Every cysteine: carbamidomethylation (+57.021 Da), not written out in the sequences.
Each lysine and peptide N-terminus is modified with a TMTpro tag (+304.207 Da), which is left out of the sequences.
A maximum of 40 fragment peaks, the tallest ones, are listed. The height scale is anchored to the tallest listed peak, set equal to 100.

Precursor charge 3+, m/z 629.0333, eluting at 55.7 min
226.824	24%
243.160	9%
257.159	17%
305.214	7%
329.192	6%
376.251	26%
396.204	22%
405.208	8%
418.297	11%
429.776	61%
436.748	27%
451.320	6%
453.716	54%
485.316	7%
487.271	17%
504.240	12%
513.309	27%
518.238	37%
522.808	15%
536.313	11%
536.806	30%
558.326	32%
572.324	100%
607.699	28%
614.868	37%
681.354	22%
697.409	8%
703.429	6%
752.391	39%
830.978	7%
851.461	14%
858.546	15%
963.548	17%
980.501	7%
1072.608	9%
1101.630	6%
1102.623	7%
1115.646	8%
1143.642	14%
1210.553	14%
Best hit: IIYAM[+15.9949]DPKPGR
Assignment confidence: fairly confident
Modified residues: oxidation on M5
Chemical formula: C73[13C]14H143N17[15N]4O22S
Monoisotopic mass: 1884.0788 Da
Precursor mass error: -0.4 ppm
Share of listed intensity explained: 18%
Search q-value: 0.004
From protein: RNA polymerase sigma-54 factor (rpoN, Q6MPK9)
Protein positions: 251-261
Taxon: Bdellovibrio bacteriovorus
Neutral mass: 1884.078 Da
Fragment annotation: intact tag 305.21; y3 329.19; b1 418.30; y5++ 429.78; p-CH4SO+++ 607.70; y5 858.55; b6-CH4SO 963.55
Likely interfering peptide: AHYDDEVAYITER, 3+, precursor 629.31. Ions: y3 405.21; b2 513.31; y5 681.35; y6 752.39; y7 851.46; y8 980.50; y10 1210.55

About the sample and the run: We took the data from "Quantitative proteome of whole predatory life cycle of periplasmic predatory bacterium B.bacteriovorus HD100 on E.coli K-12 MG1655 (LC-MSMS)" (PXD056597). The material is from Bdellovibrio bacteriovorus HD100. Experimental condition: strain: HD100 and K-12 MG1655; material: cell pellet; genotype: wild type; medium: Ca/HEPES buffer. The protease used was trypsin. Measured on Orbitrap Fusion Lumos.